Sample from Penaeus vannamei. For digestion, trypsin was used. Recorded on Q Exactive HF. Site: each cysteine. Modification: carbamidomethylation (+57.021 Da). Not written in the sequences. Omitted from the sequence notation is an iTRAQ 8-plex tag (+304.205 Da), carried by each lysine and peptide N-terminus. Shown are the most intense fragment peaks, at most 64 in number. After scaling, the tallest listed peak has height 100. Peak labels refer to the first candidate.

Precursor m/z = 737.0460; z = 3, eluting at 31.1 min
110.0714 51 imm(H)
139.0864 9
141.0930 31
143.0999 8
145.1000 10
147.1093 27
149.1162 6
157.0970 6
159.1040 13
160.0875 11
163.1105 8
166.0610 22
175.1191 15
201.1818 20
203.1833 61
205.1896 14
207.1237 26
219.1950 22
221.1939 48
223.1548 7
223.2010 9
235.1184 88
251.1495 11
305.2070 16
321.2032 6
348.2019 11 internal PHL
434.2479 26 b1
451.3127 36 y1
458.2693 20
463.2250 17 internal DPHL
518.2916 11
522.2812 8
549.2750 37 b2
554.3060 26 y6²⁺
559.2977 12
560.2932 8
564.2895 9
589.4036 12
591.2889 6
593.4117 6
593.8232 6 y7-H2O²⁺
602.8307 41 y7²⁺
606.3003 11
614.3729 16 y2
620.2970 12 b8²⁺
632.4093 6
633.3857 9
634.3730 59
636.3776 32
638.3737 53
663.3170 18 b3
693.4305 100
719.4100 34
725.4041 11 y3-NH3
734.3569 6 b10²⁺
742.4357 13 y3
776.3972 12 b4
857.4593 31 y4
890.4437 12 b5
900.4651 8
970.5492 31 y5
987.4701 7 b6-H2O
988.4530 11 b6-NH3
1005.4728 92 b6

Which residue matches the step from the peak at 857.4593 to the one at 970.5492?
Measured gap 113.0899 versus residue mass 113.0841: a match to leucine or isoleucine (L/I).

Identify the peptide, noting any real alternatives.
{"EDNLNDPHLDQYK": "almost certain, 99%"}

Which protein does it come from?
Aminopeptidase (C7M84_014558, A0A423ST31), residues 758 to 770.

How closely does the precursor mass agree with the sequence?
From the calculated m/z, 737.0497, an error of -5.0 ppm follows.

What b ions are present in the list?
b1, b2, b3, b4, b5, b6, b8 and b10.